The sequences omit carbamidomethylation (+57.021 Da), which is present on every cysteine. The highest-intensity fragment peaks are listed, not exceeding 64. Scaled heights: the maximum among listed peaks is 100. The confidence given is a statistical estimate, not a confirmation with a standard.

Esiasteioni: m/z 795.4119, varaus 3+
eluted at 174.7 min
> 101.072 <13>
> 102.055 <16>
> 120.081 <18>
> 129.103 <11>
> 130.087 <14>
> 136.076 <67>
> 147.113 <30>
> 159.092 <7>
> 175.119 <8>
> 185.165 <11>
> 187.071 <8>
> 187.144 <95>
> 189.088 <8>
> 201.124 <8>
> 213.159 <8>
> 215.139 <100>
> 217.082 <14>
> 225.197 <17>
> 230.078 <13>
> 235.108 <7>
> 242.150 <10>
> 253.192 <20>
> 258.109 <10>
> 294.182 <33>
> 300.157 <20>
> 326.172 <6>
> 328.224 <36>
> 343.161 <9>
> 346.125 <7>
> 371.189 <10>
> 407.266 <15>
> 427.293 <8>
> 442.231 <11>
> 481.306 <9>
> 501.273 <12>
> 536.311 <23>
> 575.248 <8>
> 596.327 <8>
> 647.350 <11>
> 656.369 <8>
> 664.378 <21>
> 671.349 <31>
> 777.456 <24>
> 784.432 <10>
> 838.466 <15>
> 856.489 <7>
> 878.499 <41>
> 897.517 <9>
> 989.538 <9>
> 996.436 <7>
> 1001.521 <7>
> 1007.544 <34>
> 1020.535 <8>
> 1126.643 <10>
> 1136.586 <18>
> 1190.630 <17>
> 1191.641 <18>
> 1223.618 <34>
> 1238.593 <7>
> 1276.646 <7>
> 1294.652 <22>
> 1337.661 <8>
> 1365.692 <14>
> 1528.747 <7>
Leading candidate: TLIVNN(+0.98)LSYAASEETLQELFK - 55%; or TLIVN(+0.98)NLSYAASEETLQELFK - 45%
The peaks do not settle the modification site.
Species: Gallus gallus
Fragment annotation for the first candidate: y1 (147.113); y2 (294.182); y3 (407.266); y4 (536.311); y6 (777.456); y7 (878.499); y8 (1007.544); y9 (1136.586); y10 (1223.618); y11 (1294.652); y12 (1365.692); y13 (1528.747); b2 (215.139); b3 (328.224); b4 (427.293); b6 (656.369); y1-H2O (129.103); y1-NH3 (130.087); y8-H2O (989.538); y11-H2O (1276.646); b8-H2O (838.466); a2 (187.144); IV-CO internal (185.165); SE-CO internal (189.088); LS internal (201.124); IV internal (213.159); SE internal (217.082); NN(+0.98) internal (230.078); YA internal (235.108); LQ internal (242.150); QE internal (258.109); NN(+0.98)L internal (343.161); SEE internal (346.125); IVNN(+0.98) internal (442.231); imm Q (101.072); imm E (102.055); imm F (120.081); imm Y (136.076)

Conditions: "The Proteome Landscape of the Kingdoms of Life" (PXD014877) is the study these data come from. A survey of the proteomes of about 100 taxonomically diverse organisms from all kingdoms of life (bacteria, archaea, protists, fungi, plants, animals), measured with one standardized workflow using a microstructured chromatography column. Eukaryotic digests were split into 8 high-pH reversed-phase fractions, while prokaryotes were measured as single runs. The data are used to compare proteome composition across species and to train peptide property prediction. The sample: organism: Gallus gallus; fraction: high-pH fraction 7. The enzyme used for digestion was trypsin. The measurements used Q Exactive as the mass spectrometer and HCD for fragmentation.